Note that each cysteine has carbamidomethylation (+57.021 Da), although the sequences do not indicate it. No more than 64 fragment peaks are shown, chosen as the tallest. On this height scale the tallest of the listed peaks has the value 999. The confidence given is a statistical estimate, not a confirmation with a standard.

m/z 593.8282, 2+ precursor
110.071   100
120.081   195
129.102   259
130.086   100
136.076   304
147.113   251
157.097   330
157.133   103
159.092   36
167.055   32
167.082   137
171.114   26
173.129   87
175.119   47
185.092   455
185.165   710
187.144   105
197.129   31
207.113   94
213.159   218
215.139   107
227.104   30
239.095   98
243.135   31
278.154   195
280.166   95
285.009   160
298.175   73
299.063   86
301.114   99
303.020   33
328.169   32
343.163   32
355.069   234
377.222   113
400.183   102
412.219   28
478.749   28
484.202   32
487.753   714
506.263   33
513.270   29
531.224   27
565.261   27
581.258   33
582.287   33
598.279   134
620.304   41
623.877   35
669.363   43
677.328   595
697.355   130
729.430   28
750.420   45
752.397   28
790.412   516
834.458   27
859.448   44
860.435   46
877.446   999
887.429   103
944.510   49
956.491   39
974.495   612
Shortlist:
#1 VLPSIGNEVMK (0.99)
Chemical formula: C52H91N13O16S
Error: -0.8 ppm
Bonds covered: 9 of 10
Protein: Prohibitin (LOC101261982, A0A3Q7JIS6)
Residues: 123-133
Species: Solanum lycopersicum
Measured neutral mass: 1185.642 Da
Order not fixed by the main ion series: V1-L2
Annotated peaks:
877.446,y(8)
487.753,y(9) 2+
185.165,a(2)
974.495,y(9)
677.328,y(6)
790.412,y(7)
185.092,PS internal
157.097,PS-CO internal
129.102,y(1)-H2O
147.113,y(1)
213.159,b(2)
278.154,y(2)
167.082,PS-H2O internal
598.279,PSIGNE internal
377.222,y(3)
400.183,GNEV internal
130.086,y(1)-NH3
301.114,GNE internal
280.166,LPS-H2O internal
298.175,LPS internal
620.304,y(5)
956.491,y(9)-H2O
506.263,y(4)
343.163,NEV internal
478.749,y(9)-H2O 2+
171.114,IG internal

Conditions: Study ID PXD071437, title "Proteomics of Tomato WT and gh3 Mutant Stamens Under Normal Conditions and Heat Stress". organism=Solanum lycopersicum. Sample conditions: strain: Micro-Tom; material: stamens from 10 mm floral buds. Digestion was done with trypsin. Data were collected on Q Exactive.